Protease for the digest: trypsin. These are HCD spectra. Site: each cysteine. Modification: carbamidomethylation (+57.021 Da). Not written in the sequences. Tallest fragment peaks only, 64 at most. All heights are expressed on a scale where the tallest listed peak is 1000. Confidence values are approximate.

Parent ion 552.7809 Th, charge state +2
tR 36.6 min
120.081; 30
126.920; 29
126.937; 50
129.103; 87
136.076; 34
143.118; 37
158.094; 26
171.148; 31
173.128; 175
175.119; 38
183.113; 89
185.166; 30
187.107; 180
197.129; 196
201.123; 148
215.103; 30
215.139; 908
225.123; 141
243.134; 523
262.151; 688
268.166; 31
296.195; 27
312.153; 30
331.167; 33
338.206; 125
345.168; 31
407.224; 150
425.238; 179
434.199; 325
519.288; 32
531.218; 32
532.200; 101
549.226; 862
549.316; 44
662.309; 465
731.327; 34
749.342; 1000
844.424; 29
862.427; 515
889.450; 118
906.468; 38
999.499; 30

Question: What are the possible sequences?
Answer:
1) ELLSLN(+0.98)GDSR | secure, 99%

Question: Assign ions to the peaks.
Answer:
ion	m/z
y1-NH3	158.09
internal LS-CO	173.13
y1	175.12
internal LS-H2O	183.11
internal LS	201.12
a2	215.14
b2-H2O	225.12
b2	243.13
y2	262.15
b3-H2O	338.21
b4-H2O	425.24
y4	434.20
y5-H2O	531.22
y5-NH3	532.20
y5	549.23
y6	662.31
y7-H2O	731.33
y7	749.34
y8	862.43

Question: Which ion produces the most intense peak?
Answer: Peak at m/z 749.342, assigned y7: the last 7 residues (SLNGDSR), charge 1+.

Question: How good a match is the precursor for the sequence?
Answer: With a calculated m/z of 552.7802, the error comes to +1.2 ppm.

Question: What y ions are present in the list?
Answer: y1, y2, y4, y5, y6, y7 and y8.